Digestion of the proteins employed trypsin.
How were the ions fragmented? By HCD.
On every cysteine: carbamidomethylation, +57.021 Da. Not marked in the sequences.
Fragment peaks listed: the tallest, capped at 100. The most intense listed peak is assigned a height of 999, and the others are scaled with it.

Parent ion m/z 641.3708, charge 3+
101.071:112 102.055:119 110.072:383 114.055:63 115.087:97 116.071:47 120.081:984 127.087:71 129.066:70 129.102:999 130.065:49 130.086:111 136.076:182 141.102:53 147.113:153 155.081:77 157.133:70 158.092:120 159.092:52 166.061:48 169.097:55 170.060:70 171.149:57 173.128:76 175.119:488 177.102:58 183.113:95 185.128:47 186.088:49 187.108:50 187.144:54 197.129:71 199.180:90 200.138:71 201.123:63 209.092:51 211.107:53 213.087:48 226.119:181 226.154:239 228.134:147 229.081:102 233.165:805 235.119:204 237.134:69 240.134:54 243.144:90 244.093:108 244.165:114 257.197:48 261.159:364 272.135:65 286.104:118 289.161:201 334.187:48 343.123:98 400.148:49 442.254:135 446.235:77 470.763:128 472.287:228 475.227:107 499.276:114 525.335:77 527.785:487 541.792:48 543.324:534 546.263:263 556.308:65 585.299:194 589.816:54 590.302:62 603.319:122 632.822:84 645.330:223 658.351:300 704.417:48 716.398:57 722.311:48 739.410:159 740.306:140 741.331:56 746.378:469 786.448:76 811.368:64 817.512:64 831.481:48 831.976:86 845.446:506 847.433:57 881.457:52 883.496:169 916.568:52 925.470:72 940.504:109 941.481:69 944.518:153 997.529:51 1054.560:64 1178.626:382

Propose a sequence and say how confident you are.
FLLNKKPHVVTVAGENR
Confidence: 99%
Next best: n/a

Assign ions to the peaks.
120.081 (F immonium) | 233.165 (a2) | 845.446 (y8) | 175.119 (y1) | 746.378 (y7) | 110.072 (H immonium) | 1178.626 (y11) | 261.159 (b2) | 546.263 (y5) | 645.330 (y6) | 289.161 (y2) | 944.518 (y9) | 228.134 (VAG internal) | 158.092 (y1-NH3) | 102.055 (E immonium) | 475.227 (y4) | 831.976 (y15++ isotope) | 272.135 (y2-NH3) | 589.816 (y11++) | 831.481 (y15++) | 334.187 (PHV internal)

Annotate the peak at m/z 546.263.
The ion observed at m/z 546.263 is y5. It represents the last 5 residues (AGENR), charge 1+.

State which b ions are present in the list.
b2.